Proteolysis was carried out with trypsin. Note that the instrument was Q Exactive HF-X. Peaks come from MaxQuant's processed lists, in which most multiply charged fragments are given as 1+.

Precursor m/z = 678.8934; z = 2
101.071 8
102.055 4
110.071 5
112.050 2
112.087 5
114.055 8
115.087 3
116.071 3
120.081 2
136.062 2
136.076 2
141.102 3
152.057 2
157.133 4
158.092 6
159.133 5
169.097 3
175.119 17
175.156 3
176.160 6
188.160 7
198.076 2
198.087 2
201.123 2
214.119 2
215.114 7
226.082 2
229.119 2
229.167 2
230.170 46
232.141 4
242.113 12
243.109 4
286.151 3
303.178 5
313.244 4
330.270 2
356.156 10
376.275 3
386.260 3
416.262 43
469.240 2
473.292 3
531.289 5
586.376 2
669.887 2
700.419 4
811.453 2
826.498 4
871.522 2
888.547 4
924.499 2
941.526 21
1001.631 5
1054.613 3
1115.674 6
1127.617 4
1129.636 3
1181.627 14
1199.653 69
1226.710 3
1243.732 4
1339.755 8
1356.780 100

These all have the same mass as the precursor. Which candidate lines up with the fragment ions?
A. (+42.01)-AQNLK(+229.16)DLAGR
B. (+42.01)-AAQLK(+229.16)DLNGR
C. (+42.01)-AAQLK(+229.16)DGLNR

Candidate A.

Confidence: 0.99
Fragment ions: 1356.780 -> precursor; 230.170 -> tag ion; 416.262 -> y4; 941.526 -> b6; 175.119 -> y1; 242.113 -> b2; 356.156 -> b3; 101.071 -> imm Q; 114.055 -> b1; 215.114 -> y2-NH3; 1115.674 -> y8; 158.092 -> y1-NH3; 1001.631 -> y7; 112.087 -> imm R-NH3; 531.289 -> y5; 303.178 -> y3; 232.141 -> y2; 826.498 -> b5; 1243.732 -> y9; 888.547 -> y6; 700.419 -> internal-NLK(+229.16)D; 286.151 -> y3-NH3; 1054.613 -> b7; 1226.710 -> y9-NH3; 469.240 -> b4; 586.376 -> internal-LK(+229.16)D; 214.119 -> a2; 669.887 -> precursor-H2O²⁺; 924.499 -> b6-NH3; 871.522 -> y6-NH3